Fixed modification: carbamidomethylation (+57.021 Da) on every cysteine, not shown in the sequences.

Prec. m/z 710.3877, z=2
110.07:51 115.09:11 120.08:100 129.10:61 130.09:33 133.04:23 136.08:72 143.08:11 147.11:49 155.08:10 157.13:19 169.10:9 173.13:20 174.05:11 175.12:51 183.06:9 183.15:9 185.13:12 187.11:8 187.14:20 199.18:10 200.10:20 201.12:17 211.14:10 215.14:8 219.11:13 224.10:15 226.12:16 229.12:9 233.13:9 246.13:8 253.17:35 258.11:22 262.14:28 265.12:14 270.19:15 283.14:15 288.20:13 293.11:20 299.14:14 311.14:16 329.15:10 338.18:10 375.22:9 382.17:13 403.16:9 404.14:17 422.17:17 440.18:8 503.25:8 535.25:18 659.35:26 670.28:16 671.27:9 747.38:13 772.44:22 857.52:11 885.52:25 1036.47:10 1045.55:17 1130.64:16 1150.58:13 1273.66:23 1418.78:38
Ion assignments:
mz,ion
147.11,y1
262.14,y2
375.22,y3
535.25,y4
1150.58,y9
270.19,b2
659.35,b5
772.44,b6
885.52,b7
1045.55,b8
1273.66,b10
129.10,y1-H2O
130.09,y1-NH3
253.17,b2-NH3
857.52,a7
503.25,PYEI internal
133.04,C(cam) immonium
136.08,Y immonium
Interpretation: LRPYEILCLDK
Assignment confidence: high, 99%
Molecular formula: C64H106N16O18S
Calculated monoisotopic mass: 1418.7592 Da
Matched intensity: 38%
Bonds covered: 7 of 10
Stretches of unproven order: L1-R2, P3-E5

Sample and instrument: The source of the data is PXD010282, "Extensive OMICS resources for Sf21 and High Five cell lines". Species in the dataset: Spodoptera frugiperda and Trichoplusia ni. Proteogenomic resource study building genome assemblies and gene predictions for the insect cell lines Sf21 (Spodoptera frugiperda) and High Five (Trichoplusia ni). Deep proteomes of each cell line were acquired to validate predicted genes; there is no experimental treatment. Sample conditions: strain: Sf21; material: cells; extract: tryptic peptides, high pH reversed-phase prefractionated; method: MaxQuant Andromeda peak list, HCD FTMS. Digestion of the proteins employed trypsin. The software merged each recognised isotope cluster into one peak at charge 1.